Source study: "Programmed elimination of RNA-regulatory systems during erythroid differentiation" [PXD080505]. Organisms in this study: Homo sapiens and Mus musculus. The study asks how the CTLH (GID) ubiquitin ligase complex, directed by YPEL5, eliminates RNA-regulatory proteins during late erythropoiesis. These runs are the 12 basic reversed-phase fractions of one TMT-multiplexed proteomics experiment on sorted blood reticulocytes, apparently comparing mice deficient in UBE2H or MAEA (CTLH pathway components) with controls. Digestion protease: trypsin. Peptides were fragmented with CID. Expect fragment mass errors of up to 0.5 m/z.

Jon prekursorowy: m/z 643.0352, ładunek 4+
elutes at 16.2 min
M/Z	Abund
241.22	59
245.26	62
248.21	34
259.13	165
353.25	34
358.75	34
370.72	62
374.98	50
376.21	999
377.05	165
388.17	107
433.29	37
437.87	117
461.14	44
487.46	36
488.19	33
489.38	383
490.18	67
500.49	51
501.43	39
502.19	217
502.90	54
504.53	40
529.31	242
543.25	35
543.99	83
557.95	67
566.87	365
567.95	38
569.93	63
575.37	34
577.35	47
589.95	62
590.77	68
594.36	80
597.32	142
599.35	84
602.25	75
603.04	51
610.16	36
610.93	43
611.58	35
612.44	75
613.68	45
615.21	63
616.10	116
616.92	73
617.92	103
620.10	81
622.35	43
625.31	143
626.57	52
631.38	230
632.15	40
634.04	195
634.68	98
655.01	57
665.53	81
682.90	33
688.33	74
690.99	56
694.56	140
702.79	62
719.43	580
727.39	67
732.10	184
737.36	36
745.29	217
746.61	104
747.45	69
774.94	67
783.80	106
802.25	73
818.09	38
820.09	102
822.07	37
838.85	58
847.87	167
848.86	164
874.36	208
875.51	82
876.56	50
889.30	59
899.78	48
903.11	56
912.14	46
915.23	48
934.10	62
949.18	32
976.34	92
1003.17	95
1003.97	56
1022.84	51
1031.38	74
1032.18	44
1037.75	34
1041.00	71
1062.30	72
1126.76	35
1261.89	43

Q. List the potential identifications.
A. (tmt)-GAEEEEEEEDDDSEEEIK(tmt) (99%)

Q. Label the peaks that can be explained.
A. 376.21 -> y1, 489.38 -> y2, 597.32 -> y8++, 719.43 -> y10++, 783.80 -> y11++, 745.29 -> b5, 874.36 -> b6, 437.87 -> b6++, 502.19 -> b7++, 566.87 -> b8++, 631.38 -> b9++, 746.61 -> b11++, 976.34 -> b15++, 259.13 -> a1, 377.05 -> y1 isotope, 875.51 -> b6 isotope

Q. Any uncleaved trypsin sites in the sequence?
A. Zero missed sites.

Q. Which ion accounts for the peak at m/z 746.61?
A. At m/z 746.61: b11++, corresponding to the first 11 residues (GAEEEEEEEDD), charge 2+.

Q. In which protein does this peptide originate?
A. Dematin (Dmtn, Q9WV69, Mus musculus), residues 214 to 231.